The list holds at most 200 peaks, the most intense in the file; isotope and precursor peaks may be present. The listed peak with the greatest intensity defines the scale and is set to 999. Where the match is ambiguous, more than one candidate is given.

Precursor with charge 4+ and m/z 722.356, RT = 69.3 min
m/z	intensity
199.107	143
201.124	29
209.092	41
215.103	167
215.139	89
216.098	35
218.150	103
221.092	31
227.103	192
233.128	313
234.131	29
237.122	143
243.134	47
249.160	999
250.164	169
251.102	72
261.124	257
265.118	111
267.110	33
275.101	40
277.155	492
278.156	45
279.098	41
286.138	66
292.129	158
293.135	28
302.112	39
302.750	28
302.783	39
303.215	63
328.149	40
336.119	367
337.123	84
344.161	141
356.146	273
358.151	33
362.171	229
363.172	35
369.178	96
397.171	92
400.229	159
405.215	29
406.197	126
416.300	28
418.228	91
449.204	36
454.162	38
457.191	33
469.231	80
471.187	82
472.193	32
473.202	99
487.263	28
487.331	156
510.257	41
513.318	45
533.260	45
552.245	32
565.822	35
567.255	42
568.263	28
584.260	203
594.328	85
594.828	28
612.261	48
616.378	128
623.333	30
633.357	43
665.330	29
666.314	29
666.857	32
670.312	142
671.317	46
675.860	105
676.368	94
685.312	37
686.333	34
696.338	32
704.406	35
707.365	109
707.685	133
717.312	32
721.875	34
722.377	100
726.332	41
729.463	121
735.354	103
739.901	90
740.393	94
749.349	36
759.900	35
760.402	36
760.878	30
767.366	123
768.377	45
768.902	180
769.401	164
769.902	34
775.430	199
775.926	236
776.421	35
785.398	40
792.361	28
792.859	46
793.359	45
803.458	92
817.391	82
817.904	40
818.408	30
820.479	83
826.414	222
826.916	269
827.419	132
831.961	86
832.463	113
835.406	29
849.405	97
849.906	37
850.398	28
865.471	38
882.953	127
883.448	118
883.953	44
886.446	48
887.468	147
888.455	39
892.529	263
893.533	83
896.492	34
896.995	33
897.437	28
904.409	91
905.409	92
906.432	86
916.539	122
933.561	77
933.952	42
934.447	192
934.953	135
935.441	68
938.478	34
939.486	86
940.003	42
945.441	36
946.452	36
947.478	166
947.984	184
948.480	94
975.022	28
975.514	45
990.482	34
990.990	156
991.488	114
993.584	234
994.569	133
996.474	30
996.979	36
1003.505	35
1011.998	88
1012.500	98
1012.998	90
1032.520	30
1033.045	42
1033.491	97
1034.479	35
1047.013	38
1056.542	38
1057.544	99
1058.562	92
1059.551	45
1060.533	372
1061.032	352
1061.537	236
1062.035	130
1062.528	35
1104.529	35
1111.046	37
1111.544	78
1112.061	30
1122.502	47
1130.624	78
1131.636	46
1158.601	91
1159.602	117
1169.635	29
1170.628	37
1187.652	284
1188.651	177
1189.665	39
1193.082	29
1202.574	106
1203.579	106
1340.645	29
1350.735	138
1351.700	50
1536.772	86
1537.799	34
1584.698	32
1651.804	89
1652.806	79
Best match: YLEPYTPEEIDWYGHTYLEAIRK
Probability: 99%
Mods: none
Calculated mass: 2885.3912 Da
Intensity explained: 49%
Cleavages seen: 19 of 22
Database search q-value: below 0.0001
Protein: Large ribosomal subunit protein bL28m (mRpL28, Q9VMX0)
Position in protein: 198-220
Organism: Drosophila melanogaster
Interpreted peaks: a2 = 249.16, a2+i = 250.16, b2 = 277.16, b2+i = 278.16, y2 = 303.22, internal TPE = 328.15, internal PYT-H2O = 344.16, internal PEE = 356.15, internal YGH = 358.15, internal PYT = 362.17, internal PYT+i = 363.17, b3 = 406.20, y3 = 416.30, internal TPEE = 457.19, internal PEEI = 469.23, y4 = 487.33, y9²⁺ = 565.82, internal PEEID = 584.26, y10²⁺ = 594.33, y10²⁺+i = 594.83, y5 = 616.38, b5 = 666.31, y11-H2O²⁺ = 666.86, y11²⁺ = 675.86, y17³⁺ = 707.37, internal PYTPEE = 717.31, y6 = 729.46, b6-H2O = 749.35, y12-H2O²⁺ = 759.90, y12-NH3²⁺ = 760.40, b6 = 767.37, y12²⁺ = 768.90, y12²⁺+i = 769.40, y12²⁺+2i = 769.90, y13-NH3²⁺ = 817.90, y13-NH3²⁺+i = 818.41, y13²⁺ = 826.41, y13²⁺+i = 826.92, y13²⁺+2i = 827.42, y14²⁺ = 882.95, y14²⁺+i = 883.45, y14²⁺+2i = 883.95, y7 = 892.53, y7+i = 893.53, y15-H2O²⁺ = 938.48, y15²⁺ = 947.48, y15²⁺+i = 947.98, y15²⁺+2i = 948.48, y8 = 993.58, y16-NH3²⁺ = 1003.51, y16²⁺ = 1012.00, y16²⁺+i = 1012.50, y16²⁺+2i = 1013.00, y17²⁺ = 1060.53, y17²⁺+i = 1061.03, y17²⁺+2i = 1061.54, y17²⁺+3i = 1062.04, y18²⁺ = 1111.05, y18²⁺+i = 1111.54, b9 = 1122.50, y9 = 1130.62, y9+i = 1131.64, y10-H2O = 1169.64, y10-NH3 = 1170.63, y10 = 1187.65, y10+i = 1188.65, y11 = 1350.74, y12 = 1536.77, y13 = 1651.80, y13+i = 1652.81

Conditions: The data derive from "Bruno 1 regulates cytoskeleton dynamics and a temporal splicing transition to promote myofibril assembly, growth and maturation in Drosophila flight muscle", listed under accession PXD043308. The sample was sourced from Drosophila melanogaster. Conditions of this sample: material: flight muscle. The sample was digested using trypsin. How were the spectra acquired? On Q Exactive HF, using HCD.